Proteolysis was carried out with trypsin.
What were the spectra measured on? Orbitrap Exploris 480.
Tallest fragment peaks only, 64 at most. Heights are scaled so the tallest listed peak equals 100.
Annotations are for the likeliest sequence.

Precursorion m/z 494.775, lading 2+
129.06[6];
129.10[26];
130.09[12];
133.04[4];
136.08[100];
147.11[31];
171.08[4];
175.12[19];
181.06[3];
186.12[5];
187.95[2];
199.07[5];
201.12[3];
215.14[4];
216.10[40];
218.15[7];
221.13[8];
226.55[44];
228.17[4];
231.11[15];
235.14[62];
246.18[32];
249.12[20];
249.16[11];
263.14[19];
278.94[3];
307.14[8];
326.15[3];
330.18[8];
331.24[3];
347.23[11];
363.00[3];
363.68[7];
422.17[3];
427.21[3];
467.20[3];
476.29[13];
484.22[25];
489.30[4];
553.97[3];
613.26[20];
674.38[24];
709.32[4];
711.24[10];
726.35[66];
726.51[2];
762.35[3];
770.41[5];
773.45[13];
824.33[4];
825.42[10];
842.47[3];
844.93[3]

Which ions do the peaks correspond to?
216.10 -> b2, 147.11 -> y1, 129.10 -> y1-H2O, 674.38 -> y7, 773.45 -> y8, 130.09 -> y1-NH3, 218.15 -> y2, 199.07 -> b2-NH3, 489.30 -> y5, 201.12 -> y2-NH3, 331.24 -> y3

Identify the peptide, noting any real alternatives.
TNVGQSAIAK
Assignment confidence: 99%
Likely also present: YVLEGHDR (2+), giving 175.12 -> y1, 263.14 -> b2, 484.22 -> y4, 613.26 -> y5, 726.35 -> y6, 825.42 -> y7